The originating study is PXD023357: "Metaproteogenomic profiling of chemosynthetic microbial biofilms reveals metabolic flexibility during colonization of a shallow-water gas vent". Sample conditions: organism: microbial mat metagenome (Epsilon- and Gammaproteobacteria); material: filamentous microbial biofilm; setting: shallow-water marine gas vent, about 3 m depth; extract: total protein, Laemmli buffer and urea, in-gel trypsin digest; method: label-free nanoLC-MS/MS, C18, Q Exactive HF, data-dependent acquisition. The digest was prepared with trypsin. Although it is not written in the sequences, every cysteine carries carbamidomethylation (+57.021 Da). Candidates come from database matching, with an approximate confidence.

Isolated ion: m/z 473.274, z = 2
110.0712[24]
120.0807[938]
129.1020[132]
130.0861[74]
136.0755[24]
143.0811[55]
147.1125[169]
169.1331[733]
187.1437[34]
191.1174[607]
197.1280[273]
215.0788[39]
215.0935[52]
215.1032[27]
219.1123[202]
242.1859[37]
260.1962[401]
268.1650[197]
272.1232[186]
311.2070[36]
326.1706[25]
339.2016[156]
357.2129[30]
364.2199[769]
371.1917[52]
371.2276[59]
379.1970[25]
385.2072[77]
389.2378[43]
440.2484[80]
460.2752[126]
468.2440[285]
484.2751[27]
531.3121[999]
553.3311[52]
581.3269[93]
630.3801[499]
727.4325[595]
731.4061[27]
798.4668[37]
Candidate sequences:
- FAPVAAELK: 99%
Modifications: none; Chemical formula: C45H72N10O12; Monoisotopic mass: 944.5331 Da; Share of listed intensity explained: 94%; Cleavages seen: 8 of 8; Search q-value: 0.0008; Neutral mass: 944.533 Da
Fragment assignments: imm(F) = 120.0807; y1-H2O = 129.1020; y1-NH3 = 130.0861; AA internal = 143.0811; y1 = 147.1125; PV-CO internal = 169.1331; a2 = 191.1174; PV internal = 197.1280; b2 = 219.1123; y2-H2O = 242.1859; y2 = 260.1962; APV internal = 268.1650; AAE internal = 272.1232; APVA internal = 339.2016; y7++ = 364.2199; VAAE internal = 371.1917; y3-H2O = 371.2276; AAEL internal = 385.2072; y3 = 389.2378; y4 = 460.2752; PVAAE internal = 468.2440; y5 = 531.3121; PVAAEL internal = 581.3269; y6 = 630.3801; y7 = 727.4325; y8 = 798.4668